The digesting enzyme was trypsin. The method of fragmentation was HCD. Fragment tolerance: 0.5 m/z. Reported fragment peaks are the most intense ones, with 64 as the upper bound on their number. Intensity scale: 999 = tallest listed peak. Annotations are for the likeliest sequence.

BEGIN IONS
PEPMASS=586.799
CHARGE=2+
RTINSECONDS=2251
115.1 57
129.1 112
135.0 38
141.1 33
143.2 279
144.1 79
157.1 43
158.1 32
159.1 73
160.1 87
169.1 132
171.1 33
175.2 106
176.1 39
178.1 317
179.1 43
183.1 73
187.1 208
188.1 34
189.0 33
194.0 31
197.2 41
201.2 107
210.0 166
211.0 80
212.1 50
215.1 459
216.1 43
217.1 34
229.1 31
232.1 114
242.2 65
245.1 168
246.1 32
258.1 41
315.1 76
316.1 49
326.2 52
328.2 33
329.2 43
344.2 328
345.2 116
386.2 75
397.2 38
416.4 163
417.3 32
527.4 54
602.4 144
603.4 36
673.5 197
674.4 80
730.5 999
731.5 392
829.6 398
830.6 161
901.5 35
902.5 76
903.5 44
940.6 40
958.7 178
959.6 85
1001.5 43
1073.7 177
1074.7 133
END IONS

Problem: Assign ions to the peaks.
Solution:
175.2 y1
187.1 a2
197.2 b2-H2O
215.1 b2
232.1 y2
326.2 b3-H2O
344.2 b3
416.4 y4
417.3 y4 iso1
602.4 y5
603.4 y5 iso1
673.5 y6
674.4 y6 iso1
730.5 y7
731.5 y7 iso1
829.6 y8
830.6 y8 iso1
940.6 y9-H2O
958.7 y9
959.6 y9 iso1
1073.7 y10
1074.7 y10 iso1

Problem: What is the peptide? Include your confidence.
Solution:
* VDEVGAE(+57.02)ALGR	probable

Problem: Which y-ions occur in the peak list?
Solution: y1, y2, y4, y5, y6, y7, y8, y9 and y10.